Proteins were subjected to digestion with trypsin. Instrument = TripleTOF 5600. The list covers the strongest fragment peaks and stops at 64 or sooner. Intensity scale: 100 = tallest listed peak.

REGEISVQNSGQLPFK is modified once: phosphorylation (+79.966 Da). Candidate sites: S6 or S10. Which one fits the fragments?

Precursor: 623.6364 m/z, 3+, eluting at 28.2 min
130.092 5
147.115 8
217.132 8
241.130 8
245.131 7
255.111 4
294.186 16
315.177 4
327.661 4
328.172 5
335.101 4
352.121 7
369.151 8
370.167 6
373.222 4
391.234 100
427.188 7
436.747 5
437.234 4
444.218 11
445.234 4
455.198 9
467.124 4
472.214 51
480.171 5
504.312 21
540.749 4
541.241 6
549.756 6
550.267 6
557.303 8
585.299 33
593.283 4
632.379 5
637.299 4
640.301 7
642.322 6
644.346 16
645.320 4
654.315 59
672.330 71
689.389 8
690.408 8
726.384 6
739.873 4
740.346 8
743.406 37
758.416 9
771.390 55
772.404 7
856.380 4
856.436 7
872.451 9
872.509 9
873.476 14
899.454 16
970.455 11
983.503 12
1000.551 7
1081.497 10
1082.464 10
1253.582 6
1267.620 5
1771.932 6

The modification lies on S10, hence REGEISVQNS[+79.9663]GQLPFK. Placement on S10 fits b6+ at 672.330, b7+ at 771.390 and b8+ at 899.454; placement on S6 does not.

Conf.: 0.99
Fragment annotation: 391.234 -> y3+, 672.330 -> b6+, 654.315 -> b6-H2O+, 771.390 -> b7+, 472.214 -> b4+, 743.406 -> a7+, 585.299 -> b5+, 504.312 -> y4+, 294.186 -> y2+, 899.454 -> b8+, 444.218 -> a4+, 970.455 -> y8+, 758.416 -> y7-H3PO4+, 872.451 -> y8-H3PO4+, 689.389 -> y6+, 557.303 -> a5+, 217.132 -> int(PF-CO), 147.115 -> y1+, 245.131 -> int(PF), 541.241 -> y9-NH3++, 549.756 -> y9++, 632.379 -> y5+, 1267.620 -> b12-H3PO4+, 373.222 -> y3-H2O+, 315.177 -> a3+, 540.749 -> y9-H2O++, 856.380 -> y7+, 327.661 -> b6-H2O++